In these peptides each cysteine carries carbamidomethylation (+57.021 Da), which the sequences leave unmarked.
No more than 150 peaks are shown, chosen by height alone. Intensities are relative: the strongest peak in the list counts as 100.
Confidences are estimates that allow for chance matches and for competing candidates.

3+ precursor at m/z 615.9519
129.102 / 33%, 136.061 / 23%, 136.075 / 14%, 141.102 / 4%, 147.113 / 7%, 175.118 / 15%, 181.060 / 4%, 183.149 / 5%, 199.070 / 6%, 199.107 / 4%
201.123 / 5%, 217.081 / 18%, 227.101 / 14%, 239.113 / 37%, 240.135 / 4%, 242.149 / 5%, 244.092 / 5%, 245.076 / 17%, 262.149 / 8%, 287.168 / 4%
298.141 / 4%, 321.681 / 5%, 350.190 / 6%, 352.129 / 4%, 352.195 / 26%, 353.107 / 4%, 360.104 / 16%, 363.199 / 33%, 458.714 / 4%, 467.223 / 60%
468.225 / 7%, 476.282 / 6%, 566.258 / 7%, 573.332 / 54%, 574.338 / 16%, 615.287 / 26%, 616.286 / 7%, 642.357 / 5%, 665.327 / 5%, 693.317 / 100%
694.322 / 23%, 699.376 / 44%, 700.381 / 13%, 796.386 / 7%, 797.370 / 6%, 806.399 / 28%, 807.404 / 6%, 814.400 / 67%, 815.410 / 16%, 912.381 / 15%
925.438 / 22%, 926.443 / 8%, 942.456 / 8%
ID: THIDPEIQDGS(+79.97)PITSR (0.99)
Calculated monoisotopic mass: 1844.8306 Da
Mass error: +1.8 ppm
Explained intensity: 71%
Cleavages seen: 11 of 15
Organism: Macaca mulatta
Marked peaks:
mz,ion
175.118,y1
199.107,int. PE-CO
227.101,int. PE
239.113,b2
242.149,int. IQ
244.092,int. QD
262.149,y2
287.168,y5++
321.681,y6-H3PO4++
350.190,y7-H3PO4++
352.195,b3
363.199,y3
467.223,b4
468.225,b4 13C
476.282,y4
573.332,y5
574.338,y5 13C
642.357,y6-H3PO4
665.327,a6
693.317,b6
694.322,b6 13C
699.376,y7-H3PO4
700.381,y7-H3PO4 13C
806.399,b7
807.404,b7 13C
814.400,y8-H3PO4
815.410,y8-H3PO4 13C
912.381,y8
942.456,y9-H3PO4

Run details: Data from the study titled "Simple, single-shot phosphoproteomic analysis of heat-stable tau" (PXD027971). Organisms in this study: Macaca mulatta and Rattus norvegicus. The peptides come from proteins digested with trypsin. For these measurements the instrument was Q Exactive.